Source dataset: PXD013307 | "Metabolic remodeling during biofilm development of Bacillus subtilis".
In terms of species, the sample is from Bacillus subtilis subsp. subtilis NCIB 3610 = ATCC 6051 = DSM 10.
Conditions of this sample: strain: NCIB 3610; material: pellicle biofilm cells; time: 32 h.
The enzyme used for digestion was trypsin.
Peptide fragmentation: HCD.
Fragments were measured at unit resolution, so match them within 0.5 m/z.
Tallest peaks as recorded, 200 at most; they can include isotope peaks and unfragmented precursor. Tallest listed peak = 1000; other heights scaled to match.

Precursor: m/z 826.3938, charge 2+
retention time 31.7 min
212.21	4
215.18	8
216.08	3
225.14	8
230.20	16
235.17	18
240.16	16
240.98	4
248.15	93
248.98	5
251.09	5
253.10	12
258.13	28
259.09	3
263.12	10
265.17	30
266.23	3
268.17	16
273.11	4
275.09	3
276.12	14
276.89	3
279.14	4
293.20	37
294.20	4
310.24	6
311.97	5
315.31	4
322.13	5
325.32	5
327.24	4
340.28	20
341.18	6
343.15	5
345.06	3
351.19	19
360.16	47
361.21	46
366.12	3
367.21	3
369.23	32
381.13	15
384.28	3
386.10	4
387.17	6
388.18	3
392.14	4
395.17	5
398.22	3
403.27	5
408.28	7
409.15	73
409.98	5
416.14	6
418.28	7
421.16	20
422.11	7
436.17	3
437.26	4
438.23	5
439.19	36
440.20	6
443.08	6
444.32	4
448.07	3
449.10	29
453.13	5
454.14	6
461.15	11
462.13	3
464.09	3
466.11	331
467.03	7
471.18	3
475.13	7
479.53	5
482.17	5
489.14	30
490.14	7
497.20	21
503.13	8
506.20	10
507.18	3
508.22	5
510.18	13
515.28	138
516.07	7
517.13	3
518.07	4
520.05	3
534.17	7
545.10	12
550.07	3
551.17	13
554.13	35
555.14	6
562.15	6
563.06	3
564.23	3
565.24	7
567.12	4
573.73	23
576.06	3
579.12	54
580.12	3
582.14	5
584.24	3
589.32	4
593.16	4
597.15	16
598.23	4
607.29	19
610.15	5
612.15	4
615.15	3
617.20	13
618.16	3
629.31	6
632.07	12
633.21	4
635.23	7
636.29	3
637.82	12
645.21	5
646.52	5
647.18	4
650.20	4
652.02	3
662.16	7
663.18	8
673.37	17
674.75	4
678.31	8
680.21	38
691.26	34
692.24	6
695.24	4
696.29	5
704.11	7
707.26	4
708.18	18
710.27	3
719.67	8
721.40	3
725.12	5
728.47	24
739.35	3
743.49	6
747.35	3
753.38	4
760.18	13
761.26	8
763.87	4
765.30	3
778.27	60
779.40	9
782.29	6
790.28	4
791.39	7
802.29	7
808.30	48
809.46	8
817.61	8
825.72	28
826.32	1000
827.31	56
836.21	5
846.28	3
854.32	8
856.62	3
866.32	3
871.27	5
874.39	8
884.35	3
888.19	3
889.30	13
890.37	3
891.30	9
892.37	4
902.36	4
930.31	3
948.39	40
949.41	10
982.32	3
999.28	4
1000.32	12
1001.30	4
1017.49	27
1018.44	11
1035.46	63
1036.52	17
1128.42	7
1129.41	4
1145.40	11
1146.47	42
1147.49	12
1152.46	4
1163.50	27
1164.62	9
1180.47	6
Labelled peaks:
* 276.12 = y2 +EK
* 439.19 = y3 +Y
* 554.13 = y4 +D
* 691.26 = y5 +H
* 778.27 = y6 +S
* 891.30 = y7 +L
* 948.39 = y8 +G
* 1035.46 = y9 +S
* 1163.50 = y10 +Q
* 360.16 = b3 +PVY
* 489.14 = b4 +E
* 617.20 = b5 +Q
* 258.13 = y2-H2O
* 421.16 = y3-H2O
* 1017.49 = y9-H2O
* 1145.40 = y10-H2O
* 1146.47 = y10-NH3
* 461.15 = a4
* 422.11 = y3-H2O+i
* 440.20 = y3+i
* 490.14 = b4+i
* 555.14 = y4+i
* 618.16 = b5+i
* 692.24 = y5+i
* 779.40 = y6+i
* 892.37 = y7+i
* 949.41 = y8+i
* 1018.44 = y9-H2O+i
* 1036.52 = y9+i
* 1147.49 = y10-NH3+i
* 1164.62 = y10+i
Top hit: PVYEQSGLSHDYEK (90%)
PTMs: none
Chemical formula: C73H106N18O26
Precursor mass error: +12.4 ppm
Explained intensity: 18%
Backbone bonds with an ion: 10 of 13
Source protein: 2-oxoglutarate dehydrogenase E1 component (odhA, P23129)
Protein's organism: Bacillus subtilis
Precursor neutral mass: 1650.773 Da
Peptide ends: one end was not made by the enzyme